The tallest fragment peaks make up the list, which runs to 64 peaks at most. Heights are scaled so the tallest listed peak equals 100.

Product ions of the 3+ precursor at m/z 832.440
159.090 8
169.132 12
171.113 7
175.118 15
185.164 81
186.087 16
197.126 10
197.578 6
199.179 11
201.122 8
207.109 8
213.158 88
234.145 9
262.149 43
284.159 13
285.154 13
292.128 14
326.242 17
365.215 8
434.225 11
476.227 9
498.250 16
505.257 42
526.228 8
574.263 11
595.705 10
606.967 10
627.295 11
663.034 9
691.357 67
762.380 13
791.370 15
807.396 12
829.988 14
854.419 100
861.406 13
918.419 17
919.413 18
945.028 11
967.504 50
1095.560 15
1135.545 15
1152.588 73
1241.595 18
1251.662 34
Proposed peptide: VILPVSVDEYQVGQLYSVAEASK with an M+1 precursor (confidence 90%)
Modified residues: none; Molecular formula: C113H180N26O37; Share of listed intensity explained: 71%; Stretches of unproven order: V1-I2, P4-Q11, S17-V18, E20-A21, S22-K23
Explained peaks: 854.419 (y8) | 213.158 (b2) | 185.164 (a2) | 1152.588 (y11) | 691.357 (y7) | 967.504 (y9) | 505.257 (y5) | 1251.662 (y12) | 326.242 (b3) | 186.087 (int GQ) | 498.250 (int PVSVD) | 1095.560 (y10) | 1135.545 (y11-NH3) | 292.128 (int YQ) | 284.159 (int PVS) | 285.154 (int QVG) | 169.132 (int PV-CO) | 434.225 (y4) | 627.295 (int PVSVDE) | 197.126 (int PV) | 234.145 (y2) | 171.113 (int VA)

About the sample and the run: The sample analysed here came from Homo sapiens. The enzyme used for digestion was trypsin. Fragmentation method: HCD.